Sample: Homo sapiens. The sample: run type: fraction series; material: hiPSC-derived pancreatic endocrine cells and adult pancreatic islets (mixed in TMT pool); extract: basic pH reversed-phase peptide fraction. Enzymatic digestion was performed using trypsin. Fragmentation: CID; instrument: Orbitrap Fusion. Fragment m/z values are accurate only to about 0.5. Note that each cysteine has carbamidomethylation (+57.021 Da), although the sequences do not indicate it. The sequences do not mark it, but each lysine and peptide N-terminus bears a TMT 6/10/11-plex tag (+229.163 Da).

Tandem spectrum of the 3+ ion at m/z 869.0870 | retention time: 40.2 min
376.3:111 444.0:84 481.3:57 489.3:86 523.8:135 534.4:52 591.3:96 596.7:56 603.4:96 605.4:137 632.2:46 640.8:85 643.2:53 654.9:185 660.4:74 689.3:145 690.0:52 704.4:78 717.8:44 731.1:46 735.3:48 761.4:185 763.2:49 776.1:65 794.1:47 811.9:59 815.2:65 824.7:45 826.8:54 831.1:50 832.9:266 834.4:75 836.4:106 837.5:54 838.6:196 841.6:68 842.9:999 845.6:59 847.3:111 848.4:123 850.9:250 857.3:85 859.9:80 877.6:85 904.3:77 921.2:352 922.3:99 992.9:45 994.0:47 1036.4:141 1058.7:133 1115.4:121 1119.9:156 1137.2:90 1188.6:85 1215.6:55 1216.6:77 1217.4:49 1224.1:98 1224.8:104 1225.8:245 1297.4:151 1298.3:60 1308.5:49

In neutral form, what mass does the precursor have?
2604.239 Da. Working: subtract the proton mass 1.00728 from the m/z, then multiply by 3.

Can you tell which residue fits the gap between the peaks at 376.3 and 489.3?
The gap is 113.0, which matches leucine or isoleucine (L/I), residue mass 113.1.

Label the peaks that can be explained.
- y1, 376.3
- b5^2, 444.0
- y2, 489.3
- b6^2 or b10^3, 523.8
- y3, 603.4
- b7^2, 605.4
- b8^2, 654.9
- b3, 660.4
- y4, 704.4
- y5, 761.4
- b11^2, 842.9
- y6-NH3, 904.3
- y6, 921.2
- y6 M+1, 922.3
- b14-H2O^2, 992.9
- y7, 1036.4
- b15^2, 1058.7
- b16^2, 1115.4
- y16^2, 1119.9
- y9, 1297.4
- y9 M+1, 1298.3
- b8, 1308.5

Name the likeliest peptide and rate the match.
* HRHPECYVCTDCGTNLK (0.99)

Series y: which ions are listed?
y1, y2, y3, y4, y5, y6, y7, y9 and y16.

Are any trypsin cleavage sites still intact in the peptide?
Yes; the enzyme missed 1, after R2.

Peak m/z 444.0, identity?
Assignment for m/z 444.0: b5^2, i.e. the first 5 residues (HRHPE), charge 2+.

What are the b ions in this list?
b3, b5, b7, b8, b11, b15 and b16.